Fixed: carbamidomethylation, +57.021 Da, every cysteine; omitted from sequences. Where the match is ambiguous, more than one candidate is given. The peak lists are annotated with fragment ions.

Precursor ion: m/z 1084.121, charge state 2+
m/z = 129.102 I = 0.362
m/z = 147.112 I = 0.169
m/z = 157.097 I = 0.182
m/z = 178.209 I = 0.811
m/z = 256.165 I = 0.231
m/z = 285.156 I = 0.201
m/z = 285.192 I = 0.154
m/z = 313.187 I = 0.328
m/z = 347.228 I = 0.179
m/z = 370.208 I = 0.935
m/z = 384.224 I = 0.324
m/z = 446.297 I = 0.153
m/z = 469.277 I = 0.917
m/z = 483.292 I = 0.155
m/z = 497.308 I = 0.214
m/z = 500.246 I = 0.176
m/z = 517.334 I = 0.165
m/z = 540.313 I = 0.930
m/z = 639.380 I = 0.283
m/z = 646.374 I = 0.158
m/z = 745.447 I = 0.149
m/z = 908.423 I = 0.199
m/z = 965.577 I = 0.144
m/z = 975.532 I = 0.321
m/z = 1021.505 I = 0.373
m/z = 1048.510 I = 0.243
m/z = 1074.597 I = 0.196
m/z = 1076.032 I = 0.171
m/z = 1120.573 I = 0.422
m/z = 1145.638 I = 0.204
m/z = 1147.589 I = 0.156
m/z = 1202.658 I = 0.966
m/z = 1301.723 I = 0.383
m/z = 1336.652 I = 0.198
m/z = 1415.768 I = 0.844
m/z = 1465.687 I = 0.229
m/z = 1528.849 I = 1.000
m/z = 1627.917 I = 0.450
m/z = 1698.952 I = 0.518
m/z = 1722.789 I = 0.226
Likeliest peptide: unidentified
Observed mass: 2166.227 Da

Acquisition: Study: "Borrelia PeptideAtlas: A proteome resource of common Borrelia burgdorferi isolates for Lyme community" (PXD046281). In terms of species, the sample is from Borreliella burgdorferi. Sample conditions: run type: fraction series; strain: B31-5A4; extract: total proteome, high pH reversed-phase fractionation; fraction: fraction 12.